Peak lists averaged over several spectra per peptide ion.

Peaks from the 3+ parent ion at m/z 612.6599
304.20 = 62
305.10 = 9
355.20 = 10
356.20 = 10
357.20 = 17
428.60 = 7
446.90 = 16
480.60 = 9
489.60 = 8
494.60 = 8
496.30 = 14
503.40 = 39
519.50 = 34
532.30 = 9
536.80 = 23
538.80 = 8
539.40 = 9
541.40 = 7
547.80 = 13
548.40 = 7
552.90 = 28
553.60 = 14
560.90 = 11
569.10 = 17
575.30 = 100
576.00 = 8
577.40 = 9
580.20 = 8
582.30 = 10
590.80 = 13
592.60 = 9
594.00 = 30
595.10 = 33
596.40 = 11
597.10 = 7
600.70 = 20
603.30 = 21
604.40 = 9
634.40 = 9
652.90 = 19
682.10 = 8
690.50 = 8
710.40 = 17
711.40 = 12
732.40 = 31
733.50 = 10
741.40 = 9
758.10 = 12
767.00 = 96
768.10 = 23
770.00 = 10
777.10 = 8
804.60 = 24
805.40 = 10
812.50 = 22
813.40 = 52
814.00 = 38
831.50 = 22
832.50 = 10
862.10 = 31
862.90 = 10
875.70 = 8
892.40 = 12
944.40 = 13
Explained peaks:
304.20 y2
532.30 y4
603.30 y5
732.40 y6
831.50 y7
634.40 y10++
741.40 y12++
770.00 y13++
813.40 y14++
862.10 y15++
575.30 y15+++
355.20 b4
892.40 b8
446.90 b8++
503.40 b9++
552.90 b10++
652.90 b12++
767.00 b14++
758.10 b14-H2O++
604.40 y5 isotope
733.50 y6 isotope
832.50 y7 isotope
Possible sequences: {"LPSGTIWHLVEAIDER": "99%"}
Modifications: none
Elemental formula: C83H130N22O25
Bonds covered: 11 of 15
Species: Schizosaccharomyces pombe
Order not shown by the fragments: T5-I6, W7-H8, I13-D14, E15-R16

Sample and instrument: The sample analysed here came from Schizosaccharomyces pombe. Fragmentation mode: CID. The fragment scans are low resolution (about ±0.5 m/z).